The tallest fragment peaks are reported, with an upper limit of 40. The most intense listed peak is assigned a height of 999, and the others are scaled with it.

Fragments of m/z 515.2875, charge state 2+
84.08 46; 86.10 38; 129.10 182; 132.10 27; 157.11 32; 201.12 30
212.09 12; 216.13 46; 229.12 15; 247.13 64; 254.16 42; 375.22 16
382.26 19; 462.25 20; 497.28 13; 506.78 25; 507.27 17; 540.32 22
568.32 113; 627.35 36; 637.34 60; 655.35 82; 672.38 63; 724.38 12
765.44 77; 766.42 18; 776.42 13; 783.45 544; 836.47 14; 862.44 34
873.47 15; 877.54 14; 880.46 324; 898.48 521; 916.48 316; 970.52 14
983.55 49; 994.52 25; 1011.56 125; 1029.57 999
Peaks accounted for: 84.08 -> K-17 immonium, 86.10 -> L/I immonium, 132.10 -> y1, 216.13 -> int SK, 229.12 -> y2-18, 247.13 -> y2, 254.16 -> b2, 375.22 -> y3, 382.26 -> b3, 462.25 -> y4, 540.32 -> a5, 568.32 -> b5, 627.35 -> a6, 637.34 -> b6-18, 655.35 -> b6, 765.44 -> b7-18, 766.42 -> b7-17, 776.42 -> y7, 783.45 -> b7, 873.47 -> y8, 880.46 -> b8-18, 898.48 -> b8, 1029.57 -> p
Potential peptides:
* RPKGESKDL: 99%
PTMs: none
Calculated monoisotopic mass: 1028.5615 Da
Explained intensity: 76%
Cleavages seen: 7 of 8
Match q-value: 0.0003
From protein: DNA damage-binding protein 1 (DDB1, Q16531)
Precursor neutral mass: 1028.560 Da

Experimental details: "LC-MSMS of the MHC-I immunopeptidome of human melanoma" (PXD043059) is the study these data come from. Origin (species): Homo sapiens. Sample conditions: extract: MHC class I immunoprecipitated peptides. The peptides were analyzed without enzymatic digestion. Run on orbitrap.